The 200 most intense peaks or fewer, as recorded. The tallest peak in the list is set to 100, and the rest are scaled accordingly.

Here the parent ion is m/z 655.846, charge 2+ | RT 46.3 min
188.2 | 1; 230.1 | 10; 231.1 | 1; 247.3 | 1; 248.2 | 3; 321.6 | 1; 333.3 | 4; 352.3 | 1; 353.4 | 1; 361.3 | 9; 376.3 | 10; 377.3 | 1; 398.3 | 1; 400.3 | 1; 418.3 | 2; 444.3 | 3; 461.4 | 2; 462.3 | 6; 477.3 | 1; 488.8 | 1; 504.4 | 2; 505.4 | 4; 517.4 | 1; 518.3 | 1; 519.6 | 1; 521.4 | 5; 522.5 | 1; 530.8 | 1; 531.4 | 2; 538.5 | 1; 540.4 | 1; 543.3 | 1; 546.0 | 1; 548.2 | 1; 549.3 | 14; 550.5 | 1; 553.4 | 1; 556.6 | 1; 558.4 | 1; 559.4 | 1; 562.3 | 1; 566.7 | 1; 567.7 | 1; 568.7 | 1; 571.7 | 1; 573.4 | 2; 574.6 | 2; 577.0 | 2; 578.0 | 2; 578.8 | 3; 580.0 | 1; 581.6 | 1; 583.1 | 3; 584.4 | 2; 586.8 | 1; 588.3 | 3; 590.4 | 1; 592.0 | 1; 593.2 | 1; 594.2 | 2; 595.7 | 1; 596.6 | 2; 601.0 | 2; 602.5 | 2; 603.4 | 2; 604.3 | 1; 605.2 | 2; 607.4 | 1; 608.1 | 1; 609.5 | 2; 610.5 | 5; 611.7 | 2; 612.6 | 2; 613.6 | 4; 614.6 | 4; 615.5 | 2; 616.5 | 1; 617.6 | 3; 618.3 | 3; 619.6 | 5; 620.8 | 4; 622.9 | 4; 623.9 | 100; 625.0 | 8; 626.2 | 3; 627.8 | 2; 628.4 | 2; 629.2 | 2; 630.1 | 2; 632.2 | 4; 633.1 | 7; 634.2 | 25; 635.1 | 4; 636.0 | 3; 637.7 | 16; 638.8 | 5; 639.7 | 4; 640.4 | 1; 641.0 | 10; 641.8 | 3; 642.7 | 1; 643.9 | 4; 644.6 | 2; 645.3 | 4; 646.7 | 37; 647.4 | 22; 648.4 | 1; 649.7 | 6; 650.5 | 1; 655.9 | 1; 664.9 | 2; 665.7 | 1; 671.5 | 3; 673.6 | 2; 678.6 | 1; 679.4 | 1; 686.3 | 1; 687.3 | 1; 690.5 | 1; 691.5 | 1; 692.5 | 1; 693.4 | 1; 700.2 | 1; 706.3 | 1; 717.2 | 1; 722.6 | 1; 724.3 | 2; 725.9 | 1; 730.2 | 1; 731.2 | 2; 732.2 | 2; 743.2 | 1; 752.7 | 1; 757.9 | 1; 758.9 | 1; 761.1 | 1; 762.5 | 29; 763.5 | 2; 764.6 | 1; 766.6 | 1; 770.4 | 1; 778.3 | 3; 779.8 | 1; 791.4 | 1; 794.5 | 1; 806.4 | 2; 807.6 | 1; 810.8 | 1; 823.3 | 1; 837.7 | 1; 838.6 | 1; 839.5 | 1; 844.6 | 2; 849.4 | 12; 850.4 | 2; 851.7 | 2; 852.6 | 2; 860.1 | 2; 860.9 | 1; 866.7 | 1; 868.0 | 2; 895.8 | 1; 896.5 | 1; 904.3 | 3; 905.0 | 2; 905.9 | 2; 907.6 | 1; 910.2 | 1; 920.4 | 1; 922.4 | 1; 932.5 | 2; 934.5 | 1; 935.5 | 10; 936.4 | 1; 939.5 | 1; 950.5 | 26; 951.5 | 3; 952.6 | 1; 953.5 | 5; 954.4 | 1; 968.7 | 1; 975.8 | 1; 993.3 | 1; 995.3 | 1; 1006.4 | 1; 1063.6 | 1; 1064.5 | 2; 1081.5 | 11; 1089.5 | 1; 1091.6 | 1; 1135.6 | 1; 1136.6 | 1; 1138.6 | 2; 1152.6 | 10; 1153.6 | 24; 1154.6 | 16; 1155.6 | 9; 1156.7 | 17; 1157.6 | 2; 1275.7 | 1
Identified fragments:
a1 333.3
b1 361.3
y1 376.3
y1 isotope 377.3
b2-H2O 444.3
b2 462.3
y2 505.4
a3 521.4
b3-H2O 531.4
b3 549.3
b3 isotope 550.5
b4-H2O 628.4
precursor-H2O²⁺ 646.7
y4 762.5
y4 isotope 763.5
b5 806.4
b5 isotope 807.6
y5 849.4
y5 isotope 850.4
y6-H2O 932.5
b6 935.5
b6 isotope 936.4
y6 950.5
y6 isotope 951.5
Best match: [TMT6plex]-MTSPC[Carbamidomethyl]EK[TMT6plex]
Confidence: 0.99
Molecular formula: C49[13C]8H97N11[15N]2O17S2
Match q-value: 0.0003
Protein: Ecotropic viral integration site 5 protein homolog (EVI5, O60447)
Species: Homo sapiens
Observed mass: 1309.677 Da

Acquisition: Sample organism: Homo sapiens. The proteins were cleaved with trypsin. Mass spectrometer Orbitrap Fusion Lumos, fragmentation CID. Fragment tolerance: 0.5 m/z.